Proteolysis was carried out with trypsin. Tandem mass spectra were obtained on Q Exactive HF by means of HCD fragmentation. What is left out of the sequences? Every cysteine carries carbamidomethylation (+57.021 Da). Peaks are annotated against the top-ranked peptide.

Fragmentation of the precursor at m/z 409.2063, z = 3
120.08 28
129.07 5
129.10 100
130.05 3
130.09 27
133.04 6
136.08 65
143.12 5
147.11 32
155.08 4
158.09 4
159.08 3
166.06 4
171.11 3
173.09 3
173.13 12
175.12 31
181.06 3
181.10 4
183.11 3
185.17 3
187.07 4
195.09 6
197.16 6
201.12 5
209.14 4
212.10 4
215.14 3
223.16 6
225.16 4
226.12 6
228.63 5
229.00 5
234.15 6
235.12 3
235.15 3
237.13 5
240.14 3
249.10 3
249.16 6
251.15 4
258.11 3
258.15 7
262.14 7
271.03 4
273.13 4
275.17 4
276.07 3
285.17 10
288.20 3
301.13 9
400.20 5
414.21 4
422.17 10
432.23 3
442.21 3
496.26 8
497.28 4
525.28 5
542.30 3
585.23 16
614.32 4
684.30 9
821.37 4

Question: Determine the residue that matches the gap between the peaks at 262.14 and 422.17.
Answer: A difference of 160.03 is observed; it matches cysteine (C) with carbamidomethylation, residue mass 160.03.

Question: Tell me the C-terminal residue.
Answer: The residue is lysine (K).

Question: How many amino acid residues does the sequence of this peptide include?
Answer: 9 residues long.

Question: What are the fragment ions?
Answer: y(1) at 147.11 | y(2) at 262.14 | y(3) at 422.17 | y(4) at 585.23 | y(5) at 684.30 | b(4) at 542.30 | y(1)-18 at 129.10 | y(1)-17 at 130.09 | b(2)-17 at 225.16 | b(4)-17 at 525.28 | int. YHV at 400.20 | int. IYH at 414.21 | imm C(cam) at 133.04 | imm Y at 136.08

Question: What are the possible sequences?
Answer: KIYHVYCDK
How sure: confident, 99%

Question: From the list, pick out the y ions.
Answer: y1, y2, y3, y4 and y5.

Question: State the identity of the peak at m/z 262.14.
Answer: Assignment for m/z 262.14: y(2), i.e. the last 2 residues (DK), charge 1+.